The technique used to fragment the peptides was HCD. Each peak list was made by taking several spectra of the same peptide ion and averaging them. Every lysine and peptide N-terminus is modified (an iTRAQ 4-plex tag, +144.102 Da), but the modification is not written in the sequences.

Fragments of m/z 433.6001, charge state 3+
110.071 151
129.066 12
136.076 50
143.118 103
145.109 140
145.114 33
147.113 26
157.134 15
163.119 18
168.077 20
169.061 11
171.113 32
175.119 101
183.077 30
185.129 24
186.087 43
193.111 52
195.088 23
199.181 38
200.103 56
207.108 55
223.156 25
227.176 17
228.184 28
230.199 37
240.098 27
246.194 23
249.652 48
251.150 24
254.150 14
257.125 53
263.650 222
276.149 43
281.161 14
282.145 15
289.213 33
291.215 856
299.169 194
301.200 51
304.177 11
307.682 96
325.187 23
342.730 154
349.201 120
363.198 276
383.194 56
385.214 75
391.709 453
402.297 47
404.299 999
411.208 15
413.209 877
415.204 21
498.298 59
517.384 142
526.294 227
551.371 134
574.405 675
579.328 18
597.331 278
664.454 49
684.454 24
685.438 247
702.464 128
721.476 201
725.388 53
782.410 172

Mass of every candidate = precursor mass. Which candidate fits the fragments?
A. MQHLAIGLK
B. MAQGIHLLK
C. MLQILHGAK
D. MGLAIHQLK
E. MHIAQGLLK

E
A count of matched b and y ions gives 6 for A, 6 for B, 2 for C, 3 for D and 16 for E.

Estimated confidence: 0.99
Marked peaks: {"imm. H": 110.07, "int(GL-CO)": 143.12, "intact tag": 145.11, "int(IA-CO)": 157.13, "int(GL)": 171.11, "int(IA)": 185.13, "int(QG)": 186.09, "int(LL-CO)": 199.18, "int(AQ)": 200.10, "b2++": 207.11, "int(HI-CO)": 223.16, "int(LL)": 227.18, "int(HI)": 251.15, "int(AQG)": 257.13, "b3++": 263.65, "b1+": 276.15, "y1+": 291.22, "b4++": 299.17, "b5++": 363.20, "b6-NH3++": 383.19, "a2+": 385.21, "b6++": 391.71, "y2+": 404.30, "b2+": 413.21, "a3+": 498.30, "y3+": 517.38, "b3+": 526.29, "y4+": 574.41, "b4+": 597.33, "y5-NH3+": 685.44, "y5+": 702.46, "b5+": 725.39, "b6+": 782.41}